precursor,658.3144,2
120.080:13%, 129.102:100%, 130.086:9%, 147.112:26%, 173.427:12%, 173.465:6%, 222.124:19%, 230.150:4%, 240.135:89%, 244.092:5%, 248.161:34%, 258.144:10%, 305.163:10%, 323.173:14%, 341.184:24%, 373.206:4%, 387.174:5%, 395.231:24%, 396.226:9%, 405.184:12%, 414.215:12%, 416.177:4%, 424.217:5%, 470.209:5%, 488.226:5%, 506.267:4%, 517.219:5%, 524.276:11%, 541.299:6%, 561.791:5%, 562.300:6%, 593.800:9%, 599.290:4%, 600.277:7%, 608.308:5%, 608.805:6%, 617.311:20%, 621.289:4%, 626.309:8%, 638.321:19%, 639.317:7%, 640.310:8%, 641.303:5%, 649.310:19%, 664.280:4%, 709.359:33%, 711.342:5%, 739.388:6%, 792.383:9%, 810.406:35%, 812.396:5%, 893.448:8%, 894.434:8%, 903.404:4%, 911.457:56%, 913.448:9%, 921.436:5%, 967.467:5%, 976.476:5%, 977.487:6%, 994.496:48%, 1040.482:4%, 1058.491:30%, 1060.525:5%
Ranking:
- EKM(+15.99)TTANEFTK [99%]
Modifications: oxidation on M3 | Backbone bonds with an ion: 10 of 10 | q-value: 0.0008 | Source protein: phosphoenolpyruvate--glycerone phosphotransferase (dhaK, D5RCT7) | Organism: Fusobacterium nucleatum | Neutral mass: 1314.614 Da | Order not fixed by the main ion series: none
Peaks accounted for:
120.080:13% [F immonium], 129.102:100% [y1-18], 130.086:9% [y1-17], 147.112:26% [y1], 173.427:12% [unassigned], 173.465:6% [unassigned], 222.124:19% [unassigned], 230.150:4% [a2], 240.135:89% [b2-18], 244.092:5% [internal-NE], 248.161:34% [y2], 258.144:10% [b2], 305.163:10% [unassigned], 323.173:14% [unassigned], 341.184:24% [b3-64], 373.206:4% [unassigned], 387.174:5% [b3-18], 395.231:24% [y3], 396.226:9% [unassigned], 405.184:12% [b3], 414.215:12% [unassigned], 416.177:4% [unassigned], 424.217:5% [unassigned], 470.209:5% [unassigned], 488.226:5% [b4-18], 506.267:4% [y4-18], 517.219:5% [unassigned], 524.276:11% [y4], 541.299:6% [unassigned], 561.791:5% [unassigned], 562.300:6% [unassigned], 593.800:9% [y10^2+], 599.290:4% [unassigned], 600.277:7% [unassigned], 608.308:5% [unassigned], 608.805:6% [unassigned], 617.311:20% [unassigned], 621.289:4% [y5-17], 626.309:8% [unassigned], 638.321:19% [y5], 639.317:7% [unassigned], 640.310:8% [unassigned], 641.303:5% [unassigned], 649.310:19% [precursor-18^2+], 664.280:4% [unassigned], 709.359:33% [y6], 711.342:5% [unassigned], 739.388:6% [unassigned], 792.383:9% [y7-18], 810.406:35% [y7], 812.396:5% [unassigned], 893.448:8% [y8-18], 894.434:8% [y8-17], 903.404:4% [b8-18], 911.457:56% [y8], 913.448:9% [unassigned], 921.436:5% [unassigned], 967.467:5% [unassigned], 976.476:5% [unassigned], 977.487:6% [unassigned], 994.496:48% [y9-64], 1040.482:4% [y9-18], 1058.491:30% [y9], 1060.525:5% [unassigned]

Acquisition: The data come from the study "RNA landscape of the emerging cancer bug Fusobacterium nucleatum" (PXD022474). The origin of the sample is Fusobacterium nucleatum subsp. nucleatum ATCC 23726. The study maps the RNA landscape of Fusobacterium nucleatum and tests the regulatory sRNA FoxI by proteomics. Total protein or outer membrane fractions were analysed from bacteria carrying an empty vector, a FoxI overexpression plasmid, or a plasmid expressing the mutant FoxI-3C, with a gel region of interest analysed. Sample conditions: strain: ATCC 23726. The proteins had been digested by trypsin. Measured on Orbitrap Fusion (HCD).